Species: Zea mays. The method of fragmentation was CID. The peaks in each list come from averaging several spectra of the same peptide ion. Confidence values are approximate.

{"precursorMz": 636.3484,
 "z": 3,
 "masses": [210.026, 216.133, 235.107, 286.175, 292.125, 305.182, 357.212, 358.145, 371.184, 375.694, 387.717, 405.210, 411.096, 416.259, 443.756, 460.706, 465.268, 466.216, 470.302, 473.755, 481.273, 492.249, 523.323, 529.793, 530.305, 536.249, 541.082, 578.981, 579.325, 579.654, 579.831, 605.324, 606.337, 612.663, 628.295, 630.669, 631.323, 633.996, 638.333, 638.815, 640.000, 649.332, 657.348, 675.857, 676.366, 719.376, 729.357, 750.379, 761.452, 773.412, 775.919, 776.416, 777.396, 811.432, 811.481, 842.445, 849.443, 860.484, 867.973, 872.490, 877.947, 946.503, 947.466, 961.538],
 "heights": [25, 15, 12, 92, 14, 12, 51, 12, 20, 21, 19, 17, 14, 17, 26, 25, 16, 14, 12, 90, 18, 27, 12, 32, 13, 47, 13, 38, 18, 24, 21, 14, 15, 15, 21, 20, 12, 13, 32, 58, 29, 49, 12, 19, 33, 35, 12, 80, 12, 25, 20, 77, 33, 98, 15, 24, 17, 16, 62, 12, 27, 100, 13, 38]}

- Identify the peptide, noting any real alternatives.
  TAIAISKFEPVTLC[Carbamidomethyl]ASAK, 99%

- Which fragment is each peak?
  305.18: y3 | 536.25: y5 | 649.33: y6 | 750.38: y7 | 375.69: y7 2+ | 849.44: y8 | 946.50: y9 | 473.76: y9 2+ | 675.86: y12 2+ | 719.38: y13 2+ | 775.92: y14 2+ | 811.43: y15 2+ | 867.97: y16 2+ | 578.98: y16 3+ | 286.18: b3 | 357.21: b4 | 470.30: b5 | 961.54: b9 | 481.27: b9 2+ | 529.79: b10 2+ | 579.33: b11 2+ | 631.32: y6-H2O | 630.67: parent-NH3 3+ | 216.13: int. SK | 405.21: int. KFE | 492.25: int. SKFE | 579.83: b11 2+ M+1